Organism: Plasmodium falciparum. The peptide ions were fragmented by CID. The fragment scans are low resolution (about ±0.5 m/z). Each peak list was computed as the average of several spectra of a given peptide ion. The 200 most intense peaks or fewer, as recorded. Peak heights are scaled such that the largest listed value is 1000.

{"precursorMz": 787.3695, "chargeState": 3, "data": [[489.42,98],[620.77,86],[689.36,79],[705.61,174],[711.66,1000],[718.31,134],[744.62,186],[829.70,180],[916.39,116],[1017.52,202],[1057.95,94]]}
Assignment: IDDDKMT[Phospho]DLTEEQKETLKK [unlikely, 30%] or IDDDKMTDLT[Phospho]EEQKETLKK [unlikely, 20%] or IDDDKMTDLTEEQKET[Phospho]LKK [unlikely, 10%]
Too few site-determining ions to place the modification firmly.
Ion assignments, taking the likeliest candidate: y4 at 489.42, y17 3+ at 711.66, b6 at 718.31, b8-H3PO4 at 916.39, y17-H3PO4 2+ at 1017.52